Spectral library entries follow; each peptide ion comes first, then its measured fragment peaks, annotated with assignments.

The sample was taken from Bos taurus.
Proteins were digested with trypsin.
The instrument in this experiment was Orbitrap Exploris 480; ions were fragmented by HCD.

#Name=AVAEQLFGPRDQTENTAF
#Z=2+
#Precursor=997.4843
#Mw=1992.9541
#mass|Relative intensity (%)|assignment
110.071|17|
120.081|26|immonium F
126.055|43|
127.039|13|
129.102|24|
136.076|10|
138.055|100|
143.118|39|a2
144.065|18|
166.086|14|y1
168.065|30|
171.113|54|b2
173.092|23|TA internal
186.076|25|
186.087|11|
201.087|29|AE internal
204.086|59|
216.098|33|NT internal
226.119|12|
237.123|10|y2
240.098|10|EQ-H2O internal
242.150|39|b3
258.108|16|EQ internal
328.150|10|
329.145|39|AEQ internal
353.182|11|b4-H2O
362.204|11|
371.192|16|b4
442.229|19|AEQL internal
499.252|16|b5
513.268|10|
551.256|15|
589.300|12|
612.335|22|b6
664.344|16|
697.352|20|
710.839|11|
759.406|11|b7
771.425|52|
779.369|18|
878.438|26|
898.408|12|
980.452|14|
981.433|27|
991.523|14|
999.441|15|
1045.473|11|
1070.489|10|
1120.563|13|
1128.503|19|
1146.529|11|
1178.544|33|y10
1184.613|11|b11
1199.551|9|
1217.554|15|y11-H2O
1235.563|83|y11
1312.669|15|b12
1365.609|17|y12-NH3
1382.632|67|y12
1413.707|15|b13
1495.717|28|y13
1542.754|32|b14
1623.771|13|y14
1656.791|14|b15
ID confidence: very strong, 99%

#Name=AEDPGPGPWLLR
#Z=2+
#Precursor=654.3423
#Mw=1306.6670
#mass|Relative intensity (%)|assignment
110.071|83|
115.087|7|
120.081|33|
127.087|18|PG-CO internal
129.102|24|
130.086|10|
132.102|11|
136.076|64|
147.113|15|
155.081|40|PG internal
158.092|8|y1-NH3
159.091|11|immonium W
159.113|23|
169.133|8|
173.092|43|a2
173.128|19|
175.119|35|y1
185.092|16|DP-CO internal
187.107|11|
197.128|14|
201.087|40|b2
201.105|26|
201.123|13|
213.087|21|DP internal
215.139|9|
229.100|12|
229.117|8|
244.129|25|
245.077|10|ED internal
260.197|9|
270.108|13|DPG internal
288.203|13|y2
299.171|8|
309.156|11|PGPG internal
316.114|21|b3
342.713|21|
401.288|9|y3
410.217|13|
419.750|71|y7 2+
448.260|22|y8 2+
496.787|64|y9 2+
501.775|11|
514.778|8|
536.783|7|
547.263|8|
554.303|8|y10 2+
572.293|28|
586.290|16|
645.347|47|
676.305|24|
684.419|37|y5
741.440|41|y6
758.431|26|
789.389|14|
808.505|23|
838.495|87|y7
895.514|100|y8
902.472|9|
909.551|12|
910.557|13|
992.567|97|y9
1047.575|9|
1078.670|18|
1171.575|8|
ID confidence: very strong, 99%

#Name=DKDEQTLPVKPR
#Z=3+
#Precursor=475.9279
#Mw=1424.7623
#mass|Relative intensity (%)|assignment
110.071|8|
112.087|3|immonium R-NH3
120.081|10|
129.102|34|
130.086|4|
143.118|6|
147.113|4|
156.077|7|
157.108|3|y1-H2O
157.133|3|
158.092|3|y1-NH3
169.133|7|PV-CO internal
171.113|5|
175.119|19|y1
185.128|7|
187.144|3|
189.087|7|
197.128|3|PV internal
203.102|4|
205.118|3|
209.092|3|
209.104|5|
213.087|5|
218.150|4|
226.118|6|b2-H2O
244.129|4|b2
245.076|4|DE internal
249.123|3|
255.145|3|y2-NH3
256.165|8|
257.169|8|
272.174|7|y2
298.697|24|y5 2+
306.166|5|
308.632|4|b5 2+
336.153|3|
341.145|4|b3-H2O
341.182|3|
350.151|3|b6-H2O 2+
359.155|6|b3
366.214|3|
373.136|3|DEQ internal
400.266|11|y3
440.249|3|QTLP internal
456.173|3|
466.752|7|
474.182|3|DEQT internal
488.199|3|b4
499.335|13|y4
505.224|4|
513.314|9|
579.360|4|y5-NH3
596.388|100|y5
599.229|2|b5-NH3
616.257|6|b5
646.354|2|
682.268|2|
699.294|13|b6-H2O
709.472|5|y6
717.305|10|b6
741.425|2|
775.411|5|
793.423|5|
810.518|4|y7
ID confidence: very strong, 99%